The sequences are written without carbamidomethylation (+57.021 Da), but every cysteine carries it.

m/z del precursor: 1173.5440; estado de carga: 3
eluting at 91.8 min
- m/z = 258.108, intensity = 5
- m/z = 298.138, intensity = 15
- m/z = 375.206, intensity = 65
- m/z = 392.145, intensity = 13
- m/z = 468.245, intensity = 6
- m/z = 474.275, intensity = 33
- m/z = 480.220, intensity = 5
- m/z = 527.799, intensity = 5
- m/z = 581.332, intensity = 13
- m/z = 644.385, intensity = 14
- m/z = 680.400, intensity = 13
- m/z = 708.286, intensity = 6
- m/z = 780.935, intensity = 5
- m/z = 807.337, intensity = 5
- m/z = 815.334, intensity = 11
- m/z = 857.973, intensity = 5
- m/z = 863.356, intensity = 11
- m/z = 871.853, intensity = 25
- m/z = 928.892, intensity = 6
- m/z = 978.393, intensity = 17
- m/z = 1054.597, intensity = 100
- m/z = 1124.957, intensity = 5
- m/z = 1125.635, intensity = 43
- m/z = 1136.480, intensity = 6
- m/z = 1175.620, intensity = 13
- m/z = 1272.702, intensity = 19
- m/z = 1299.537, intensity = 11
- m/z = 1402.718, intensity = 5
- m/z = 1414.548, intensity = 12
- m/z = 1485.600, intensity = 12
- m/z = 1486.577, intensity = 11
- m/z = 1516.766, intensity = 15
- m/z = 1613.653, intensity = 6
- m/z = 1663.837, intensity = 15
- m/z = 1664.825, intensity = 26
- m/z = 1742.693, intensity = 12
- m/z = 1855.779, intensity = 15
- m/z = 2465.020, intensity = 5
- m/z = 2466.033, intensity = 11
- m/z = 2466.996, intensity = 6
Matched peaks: 375.206 y3 +PMK | 474.275 y4 +V | 644.385 y6 +GI | 1054.597 y10 | 527.799 y10++ | 1125.635 y11 +A | 1272.702 y12 +F | 1516.766 y14 +DE | 1663.837 y15 +F | 480.220 b5 | 815.334 b8 +GDY | 978.393 b9 +Y | 1136.480 b11 +GT | 1299.537 b12 +Y | 1414.548 b13 +D | 1485.600 b14 +A | 1613.653 b15 +Q | 807.337 b15++ | 1742.693 b16 +E | 871.853 b16++ | 1855.779 b17 +I | 2465.020 b22 | 258.108 internal QE | 298.138 internal APE | 392.145 internal FDE | 468.245 internal PEALG | 581.332 internal PEALGI | 2466.033 b22 isotope
ID: DHAGVGDYYGTYDAQEIFDEFAPEALGIVPMK
Estimated probability: 99%
Close rivals: -
Modified residues: none
Chemical formula: C160H228N36O52S
Monoisotopic mass: 3517.6024 Da
Error: +2.2 ppm
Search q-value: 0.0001
Protein's organism: Synechocystis sp.
Residues the ladder does not order: D1-V5, G6-Y8, G10-T11, D19-E20, P23-L26, G27-I28, P30-K32

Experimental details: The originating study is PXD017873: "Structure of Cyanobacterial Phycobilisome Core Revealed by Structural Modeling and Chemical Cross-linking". Material from Synechocystis sp. PCC 6803 substr. GT-S was analysed. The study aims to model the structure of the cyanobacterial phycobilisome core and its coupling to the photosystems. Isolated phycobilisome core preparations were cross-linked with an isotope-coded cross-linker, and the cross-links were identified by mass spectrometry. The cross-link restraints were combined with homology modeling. Recorded for this sample: treatment: BS3 chemical cross-linking. The digesting enzyme was trypsin. Measurements were performed with Q Exactive HF as the instrument.